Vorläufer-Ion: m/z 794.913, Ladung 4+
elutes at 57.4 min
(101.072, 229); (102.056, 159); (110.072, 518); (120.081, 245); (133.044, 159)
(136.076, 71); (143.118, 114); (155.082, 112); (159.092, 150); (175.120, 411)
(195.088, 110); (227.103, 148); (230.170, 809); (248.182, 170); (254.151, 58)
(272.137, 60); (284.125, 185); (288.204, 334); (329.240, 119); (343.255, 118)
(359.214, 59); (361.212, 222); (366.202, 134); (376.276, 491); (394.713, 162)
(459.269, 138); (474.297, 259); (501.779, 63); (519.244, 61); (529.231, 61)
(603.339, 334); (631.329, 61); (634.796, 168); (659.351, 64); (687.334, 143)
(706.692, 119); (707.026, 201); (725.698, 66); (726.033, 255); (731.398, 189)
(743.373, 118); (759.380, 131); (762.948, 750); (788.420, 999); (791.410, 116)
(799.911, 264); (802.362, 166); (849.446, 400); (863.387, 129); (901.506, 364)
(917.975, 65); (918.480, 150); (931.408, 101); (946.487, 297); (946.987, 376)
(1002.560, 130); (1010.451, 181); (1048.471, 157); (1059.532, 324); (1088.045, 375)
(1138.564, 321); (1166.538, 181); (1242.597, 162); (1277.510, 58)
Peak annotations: y1 +R (175.120); y4 +AVN (459.269); y6 +AE (659.351); y11 (1242.597); y13++ +SR (743.373); y14++ +L (799.911); y15++ +V (849.446); y16++ +H (917.975); y17++ +G (946.487); y17+++ (631.329); y19++ +PE (1059.532); y19+++ (706.692); y20++ +G (1088.045); y20+++ (725.698); y21++ +T (1138.564); y21+++ (759.380); b1 +(+229.16)-M (361.212); b2 +L (474.297); b3 +E (603.339); b4 +Q (731.398); b5 +G (788.420); b6 +I (901.506); b7 +T (1002.560); y2-NH3 (272.137); y14-NH3++ (791.410); int GP (155.082); int GH (195.088); int PE (227.103); int GPE (284.125); imm(Q) (101.072); imm(E) (102.056); imm(H) (110.072); intact tag (230.170); y19+++ isotope (707.026); y17++ isotope (946.987)
Candidate sequences:
#1 (+229.16)-MLEQGITGPEGHVLSRPEEVEAEAVNR | very high
Molecular formula: C132[13C]4H223N38[15N]O46S | Matched intensity: 64% | Bond coverage: 17 of 26 | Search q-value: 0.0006 | From protein: Dihydropyrimidinase-related protein 2 (dpysl2b, I3K5K8) | Protein positions: 288-314 | Observed mass: 3175.623 Da

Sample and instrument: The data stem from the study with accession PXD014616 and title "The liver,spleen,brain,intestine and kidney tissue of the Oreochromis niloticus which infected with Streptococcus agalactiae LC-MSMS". Sampled organism(s): Oreochromis niloticus niloticus. Tissue lysis in urea/SDS, reduction, alkylation, trypsin digestion, TMT labelling, pooling, high-pH reversed-phase fractionation, then nanoLC C18 with Q Exactive MS/MS (m/z 350-1300). Sample conditions: fraction: 5. Digestion enzyme: trypsin. Mass spectrometer Q Exactive, fragmentation HCD.